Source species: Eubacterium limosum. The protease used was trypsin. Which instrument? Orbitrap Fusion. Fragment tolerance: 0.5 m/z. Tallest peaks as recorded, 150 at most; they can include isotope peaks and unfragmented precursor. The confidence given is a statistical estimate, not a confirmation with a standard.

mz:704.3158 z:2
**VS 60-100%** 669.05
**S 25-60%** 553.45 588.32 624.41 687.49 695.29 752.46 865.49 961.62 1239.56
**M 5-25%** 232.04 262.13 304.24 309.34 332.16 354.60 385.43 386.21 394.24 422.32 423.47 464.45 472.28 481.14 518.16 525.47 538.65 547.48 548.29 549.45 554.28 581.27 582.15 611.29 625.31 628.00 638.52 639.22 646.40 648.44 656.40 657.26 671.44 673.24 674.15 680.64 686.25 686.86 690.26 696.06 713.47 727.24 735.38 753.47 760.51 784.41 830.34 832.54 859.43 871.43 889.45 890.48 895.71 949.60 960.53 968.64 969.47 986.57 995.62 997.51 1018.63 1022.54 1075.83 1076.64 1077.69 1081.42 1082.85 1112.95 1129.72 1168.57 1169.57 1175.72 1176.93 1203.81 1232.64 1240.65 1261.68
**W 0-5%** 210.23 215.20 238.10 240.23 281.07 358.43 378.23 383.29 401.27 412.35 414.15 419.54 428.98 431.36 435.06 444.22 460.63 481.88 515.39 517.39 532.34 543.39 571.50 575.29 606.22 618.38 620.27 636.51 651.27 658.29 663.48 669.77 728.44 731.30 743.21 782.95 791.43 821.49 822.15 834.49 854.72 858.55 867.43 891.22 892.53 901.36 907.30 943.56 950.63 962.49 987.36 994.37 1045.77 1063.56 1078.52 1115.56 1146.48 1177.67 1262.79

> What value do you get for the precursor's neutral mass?
1406.617 Da, where the mass equals 2 times (m/z − 1.00728).

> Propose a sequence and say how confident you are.
#1 APASSEIQAMC[+57.0215]DK, probability 99%

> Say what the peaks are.
y12^2+ 669.05, y7 865.49, y4 553.45, y6 752.46, y11 1239.56, y5 624.41, p-H2O^2+ 695.29, b12 1261.68, b7 656.40, y9 1081.42, b8 784.41, y10 1168.57, y10 13C 1169.57, a5 386.21, y3 422.32, y6 13C 753.47, y2 262.13, y6-NH3 735.38, b7-H2O 638.52, y4 13C 554.28, b10 986.57, b10-NH3 969.47, b7 13C 657.26, y11 13C 1240.65, b6 543.39, b11 1146.48, b12 13C 1262.79, b3 240.23, y9-H2O 1063.56

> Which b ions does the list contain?
b3, b6, b7, b8, b10, b11 and b12.